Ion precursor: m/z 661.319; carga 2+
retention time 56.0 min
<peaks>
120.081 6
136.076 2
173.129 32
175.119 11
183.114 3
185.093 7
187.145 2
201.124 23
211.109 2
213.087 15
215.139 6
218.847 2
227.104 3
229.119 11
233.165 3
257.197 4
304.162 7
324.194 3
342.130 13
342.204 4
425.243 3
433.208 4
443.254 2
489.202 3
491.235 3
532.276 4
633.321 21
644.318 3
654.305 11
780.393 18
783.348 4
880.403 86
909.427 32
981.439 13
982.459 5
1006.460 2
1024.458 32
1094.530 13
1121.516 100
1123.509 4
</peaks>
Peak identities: imm F at 120.081, a2 at 173.129, y1 at 175.119, b2-H2O at 183.114, internal-PD-CO at 185.093, b2 at 201.124, internal-VE-H2O at 211.109, internal-PD at 213.087, internal-VE at 229.119, y2 at 304.162, internal-PDE at 342.130, y3 at 433.208, internal-PDEF at 489.202, y4 at 532.276, y5 at 633.321, y6 at 780.393, y7 at 909.427, y8-H2O at 1006.460, y8 at 1024.458, y9 at 1121.516
Proposed peptide: TVPDEFTVEER
Reliability: 99%
Other contenders: none close
Explained intensity: 66%
Cleavages seen: 9 of 10
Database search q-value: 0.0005
Source protein: Mitochondrial adenyl nucleotide antiporter SLC25A25 (SLC25A25, Q6KCM7)
Position in protein: 171-181

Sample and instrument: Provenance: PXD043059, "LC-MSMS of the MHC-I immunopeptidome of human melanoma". The sample was obtained from Homo sapiens. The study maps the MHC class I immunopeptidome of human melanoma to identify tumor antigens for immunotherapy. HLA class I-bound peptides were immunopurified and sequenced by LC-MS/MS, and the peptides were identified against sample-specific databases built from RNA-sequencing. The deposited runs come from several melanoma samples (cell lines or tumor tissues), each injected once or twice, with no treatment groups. Sample conditions: extract: MHC class I immunoprecipitated peptides. These are peptides measured without any protease digest. The mass spectrometer was orbitrap.